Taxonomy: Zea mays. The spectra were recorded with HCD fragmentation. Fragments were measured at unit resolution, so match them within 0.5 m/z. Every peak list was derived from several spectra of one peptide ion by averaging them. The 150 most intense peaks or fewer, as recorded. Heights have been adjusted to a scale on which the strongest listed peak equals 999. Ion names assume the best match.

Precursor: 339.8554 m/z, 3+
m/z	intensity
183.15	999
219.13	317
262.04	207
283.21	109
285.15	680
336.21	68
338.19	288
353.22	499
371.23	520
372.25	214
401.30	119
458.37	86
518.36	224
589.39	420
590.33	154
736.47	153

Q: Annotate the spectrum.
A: 371.23 -> y3; 518.36 -> y4; 589.39 -> y5; 736.47 -> y6; 353.22 -> y3-H2O; 183.15 -> a2; 590.33 -> y5 13C

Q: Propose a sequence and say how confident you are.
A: PLAFAFHSK
Estimated probability: 99%

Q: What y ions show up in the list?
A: y3, y4, y5 and y6.

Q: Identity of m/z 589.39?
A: It is y5 at m/z 589.39: the last 5 residues (AFHSK), charge 1+.

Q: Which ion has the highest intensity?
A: m/z 183.15 is assigned as a2, that is, the first 2 residues (PL), charge 1+, minus CO.